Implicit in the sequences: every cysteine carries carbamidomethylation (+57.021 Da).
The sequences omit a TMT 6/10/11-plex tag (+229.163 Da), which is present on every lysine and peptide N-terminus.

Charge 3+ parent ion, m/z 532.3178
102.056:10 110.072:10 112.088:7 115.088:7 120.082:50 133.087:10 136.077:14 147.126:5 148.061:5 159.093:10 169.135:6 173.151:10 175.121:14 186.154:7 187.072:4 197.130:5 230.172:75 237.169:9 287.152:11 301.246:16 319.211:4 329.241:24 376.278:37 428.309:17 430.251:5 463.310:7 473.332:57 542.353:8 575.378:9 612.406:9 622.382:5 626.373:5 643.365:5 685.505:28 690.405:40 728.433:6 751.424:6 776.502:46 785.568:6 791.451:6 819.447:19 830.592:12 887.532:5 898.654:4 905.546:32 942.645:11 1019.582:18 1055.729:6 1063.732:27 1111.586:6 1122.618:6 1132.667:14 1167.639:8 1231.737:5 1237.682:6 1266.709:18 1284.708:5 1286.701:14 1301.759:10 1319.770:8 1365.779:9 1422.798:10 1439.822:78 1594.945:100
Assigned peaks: 1594.945: parent, 230.172: intact tag, 473.332: y2, 120.082: immonium F, 776.502: y4, 690.405: b4, 376.278: y1, 905.546: y5, 329.241: b1, 819.447: b5, 1266.709: y8, 428.309: b2, 301.246: a1, 102.056: immonium E, 612.406: y3-NH3, 237.169: y2 2+, 575.378: b3, 1167.639: y7, 112.088: immonium R-NH3, 1122.618: b7, 791.451: a5, 887.532: y5-H2O
Possible identities:
1. VVFDEFRPK - 0.99
Error: +1.9 ppm | Cleavages seen: 7 of 8 | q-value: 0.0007 | Protein match: Phenylalanine--tRNA ligase beta subunit (pheT, Q0KBY8) | Residues: 755-763 | Measured neutral mass: 1593.932 Da | Order not shown by the fragments: F6-R7

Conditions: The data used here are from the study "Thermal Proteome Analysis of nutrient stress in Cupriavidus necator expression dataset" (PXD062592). The sample was obtained from Cupriavidus necator H16. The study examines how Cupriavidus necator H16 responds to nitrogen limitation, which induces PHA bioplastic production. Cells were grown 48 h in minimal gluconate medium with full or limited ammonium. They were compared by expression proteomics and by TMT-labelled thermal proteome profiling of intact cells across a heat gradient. Sample conditions: strain: H16; material: cells. Protein cleavage by trypsin. Mass spectrometer: Q Exactive. Fragment m/z values are singly charged equivalents where a charge could be assigned, and as recorded otherwise.